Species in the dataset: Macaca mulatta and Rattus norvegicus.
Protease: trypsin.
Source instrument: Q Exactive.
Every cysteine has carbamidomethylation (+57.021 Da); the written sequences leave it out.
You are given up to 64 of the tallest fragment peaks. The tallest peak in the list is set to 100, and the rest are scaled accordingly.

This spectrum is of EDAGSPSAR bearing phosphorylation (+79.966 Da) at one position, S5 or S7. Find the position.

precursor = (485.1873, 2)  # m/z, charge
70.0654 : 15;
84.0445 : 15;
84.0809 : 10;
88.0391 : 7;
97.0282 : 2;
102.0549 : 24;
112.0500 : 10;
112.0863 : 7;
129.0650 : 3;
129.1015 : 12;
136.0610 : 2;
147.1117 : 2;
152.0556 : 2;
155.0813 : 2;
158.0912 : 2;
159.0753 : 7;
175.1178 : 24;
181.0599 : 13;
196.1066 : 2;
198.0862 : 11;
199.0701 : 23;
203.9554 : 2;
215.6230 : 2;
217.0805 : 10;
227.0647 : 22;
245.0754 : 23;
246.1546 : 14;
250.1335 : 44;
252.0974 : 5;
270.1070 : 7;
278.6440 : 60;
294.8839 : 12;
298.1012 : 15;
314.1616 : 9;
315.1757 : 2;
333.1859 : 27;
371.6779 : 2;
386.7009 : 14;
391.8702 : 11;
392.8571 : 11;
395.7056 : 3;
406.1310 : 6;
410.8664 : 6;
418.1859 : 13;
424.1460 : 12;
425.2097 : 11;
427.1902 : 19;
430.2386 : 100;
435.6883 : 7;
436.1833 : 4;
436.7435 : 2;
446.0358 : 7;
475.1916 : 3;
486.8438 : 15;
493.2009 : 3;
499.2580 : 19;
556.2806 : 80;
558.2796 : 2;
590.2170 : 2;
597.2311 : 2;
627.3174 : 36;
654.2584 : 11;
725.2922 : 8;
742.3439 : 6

Ion evidence (y4^2 at 215.6230, y3 at 333.1859 and y4 at 430.2386) fits S5, not S7. Site assignment: S5 (EDAGS[+79.9663]PSAR).

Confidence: 99%
Assigned peaks:
175.1178 y1
246.1546 y2
333.1859 y3
430.2386 y4
215.6230 y4^2
597.2311 y5
654.2584 y6
725.2922 y7
245.0754 b2
158.0912 y1-NH3
315.1757 y3-H2O
499.2580 y5-H3PO4
250.1335 y5-H3PO4^2
556.2806 y6-H3PO4
278.6440 y6-H3PO4^2
627.3174 y7-H3PO4
314.1616 y7-H3PO4^2
742.3439 y8-H3PO4
371.6779 y8-H3PO4^2
227.0647 b2-H2O
298.1012 b3-H2O
102.0549 a1
217.0805 a2
129.0650 internal AG
159.0753 internal SA
70.0654 Imm-P
84.0445 Imm-E-H2O
88.0391 Imm-D
112.0863 Imm-R-NH3